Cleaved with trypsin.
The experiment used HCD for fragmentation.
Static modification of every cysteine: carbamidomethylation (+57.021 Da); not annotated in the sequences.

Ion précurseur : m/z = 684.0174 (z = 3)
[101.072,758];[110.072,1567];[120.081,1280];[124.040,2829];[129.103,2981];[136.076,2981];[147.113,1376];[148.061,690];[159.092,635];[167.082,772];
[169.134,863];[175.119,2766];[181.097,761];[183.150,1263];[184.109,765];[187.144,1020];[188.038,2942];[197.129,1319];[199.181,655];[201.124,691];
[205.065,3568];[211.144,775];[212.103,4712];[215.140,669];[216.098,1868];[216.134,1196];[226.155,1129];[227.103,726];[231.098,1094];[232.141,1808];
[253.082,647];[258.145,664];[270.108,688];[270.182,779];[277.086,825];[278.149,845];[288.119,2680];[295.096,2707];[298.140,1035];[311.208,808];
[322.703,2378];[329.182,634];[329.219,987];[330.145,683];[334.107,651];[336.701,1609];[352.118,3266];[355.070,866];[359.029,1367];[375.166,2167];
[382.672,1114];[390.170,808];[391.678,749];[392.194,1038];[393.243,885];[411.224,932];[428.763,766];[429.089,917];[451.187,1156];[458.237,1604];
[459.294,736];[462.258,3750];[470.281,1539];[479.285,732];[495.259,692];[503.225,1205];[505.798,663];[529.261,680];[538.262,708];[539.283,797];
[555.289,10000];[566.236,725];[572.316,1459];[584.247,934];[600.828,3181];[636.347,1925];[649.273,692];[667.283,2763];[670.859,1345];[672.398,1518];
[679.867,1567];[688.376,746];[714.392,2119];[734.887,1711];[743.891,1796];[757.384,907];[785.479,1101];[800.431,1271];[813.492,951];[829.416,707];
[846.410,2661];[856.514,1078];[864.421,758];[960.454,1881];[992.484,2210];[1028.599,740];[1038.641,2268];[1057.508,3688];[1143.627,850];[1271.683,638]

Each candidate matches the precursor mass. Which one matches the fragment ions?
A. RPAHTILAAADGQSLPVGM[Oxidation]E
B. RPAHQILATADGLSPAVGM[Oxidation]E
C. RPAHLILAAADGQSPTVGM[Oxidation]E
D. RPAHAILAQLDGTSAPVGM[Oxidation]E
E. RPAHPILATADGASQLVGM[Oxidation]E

E fits best.

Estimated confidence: 0.99
Marked peaks: 101.072 is imm Q | 110.072 is imm H | 148.061 is y1+ | 216.098 is GAS internal | 231.098 is y2-CH4SO+ | 270.182 is LVG internal | 277.086 is y2-H2O+ | 288.119 is y3-CH4SO+ | 295.096 is y2+ | 329.182 is SQL internal | 334.107 is y3-H2O+ | 336.701 is b6++ | 352.118 is y3+ | 393.243 is b7++ | 428.763 is b8++ | 451.187 is y4+ | 462.258 is b4+ | 470.281 is b9-H2O++ | 479.285 is b9++ | 505.798 is b10-H2O++ | 572.316 is b11++ | 600.828 is b12++ | 636.347 is b13++ | 670.859 is b14-H2O++ | 672.398 is b6+ | 679.867 is b14++ | 734.887 is b15-H2O++ | 743.891 is b15++ | 785.479 is b7+ | 800.431 is b16++ | 856.514 is b8+ | 1028.599 is b10+ | 1143.627 is b11+ | 1271.683 is b13+